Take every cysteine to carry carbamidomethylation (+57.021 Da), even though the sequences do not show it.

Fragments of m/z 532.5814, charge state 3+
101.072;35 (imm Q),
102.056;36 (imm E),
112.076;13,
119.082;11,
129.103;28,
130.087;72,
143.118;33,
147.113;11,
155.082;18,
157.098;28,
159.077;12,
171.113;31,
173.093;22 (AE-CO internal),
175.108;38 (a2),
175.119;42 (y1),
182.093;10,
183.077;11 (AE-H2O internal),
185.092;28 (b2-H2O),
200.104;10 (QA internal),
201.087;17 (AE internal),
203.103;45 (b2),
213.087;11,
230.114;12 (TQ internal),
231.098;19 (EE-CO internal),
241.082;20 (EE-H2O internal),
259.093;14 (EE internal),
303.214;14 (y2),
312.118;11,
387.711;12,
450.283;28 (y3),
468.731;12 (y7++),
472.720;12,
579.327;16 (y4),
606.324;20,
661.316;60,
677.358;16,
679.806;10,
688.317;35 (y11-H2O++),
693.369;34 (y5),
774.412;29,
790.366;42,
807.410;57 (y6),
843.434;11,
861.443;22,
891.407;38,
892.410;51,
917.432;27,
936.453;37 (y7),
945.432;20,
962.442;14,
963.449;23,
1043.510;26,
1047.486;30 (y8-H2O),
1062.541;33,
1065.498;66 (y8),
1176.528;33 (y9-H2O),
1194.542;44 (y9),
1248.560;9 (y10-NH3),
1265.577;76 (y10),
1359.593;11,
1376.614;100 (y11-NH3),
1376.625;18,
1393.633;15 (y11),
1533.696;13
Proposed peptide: TTQAEEENNEFKR [almost certain]
Modifications: none
Theoretical neutral mass: 1594.7223 Da
Precursor error: +0.0 ppm
Intensity explained: 55%
Protein: Uncharacterized protein (Tb11.1380, Q4FKA8)
Neutral mass: 1594.722 Da
Order not shown by the fragments: none

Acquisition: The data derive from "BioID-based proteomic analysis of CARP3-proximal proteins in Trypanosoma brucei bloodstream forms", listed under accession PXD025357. The sample analysed here came from Trypanosoma brucei. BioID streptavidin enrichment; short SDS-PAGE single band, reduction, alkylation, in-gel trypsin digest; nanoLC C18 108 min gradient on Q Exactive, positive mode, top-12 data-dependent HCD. Cleaved with trypsin. Acquisition instrument: Q Exactive. Processing: isotope clusters collapsed and converted to charge 1; other peaks left as measured.